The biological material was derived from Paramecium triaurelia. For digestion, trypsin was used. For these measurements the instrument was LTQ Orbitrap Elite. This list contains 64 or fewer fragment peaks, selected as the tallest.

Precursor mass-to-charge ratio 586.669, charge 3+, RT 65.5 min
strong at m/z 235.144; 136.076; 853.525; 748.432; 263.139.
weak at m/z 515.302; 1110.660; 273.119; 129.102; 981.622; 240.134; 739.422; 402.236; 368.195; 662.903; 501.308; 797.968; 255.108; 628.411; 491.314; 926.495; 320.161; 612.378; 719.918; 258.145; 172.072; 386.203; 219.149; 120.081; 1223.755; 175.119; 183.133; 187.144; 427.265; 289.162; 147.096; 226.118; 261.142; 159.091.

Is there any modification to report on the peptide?
Nope.

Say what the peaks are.
235.14 a2
136.08 imm. Y
853.53 y7
748.43 y13^2
263.14 b2
1110.66 y9
273.12 internal GNT
981.62 y8
240.13 internal EK-18
739.42 y13-18^2
662.90 y11^2
797.97 y14^2
255.11 internal GNT-18
628.41 y5
491.31 y8^2
320.16 b3
612.38 y10^2
719.92 y12^2
258.15 internal EK
172.07 internal GN
386.20 internal GNTL
1223.76 y10
175.12 y1
427.27 y7^2
289.16 y2
226.12 internal PQ

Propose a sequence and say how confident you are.
YVGNTLEKPQILLNR
Reliability: 99%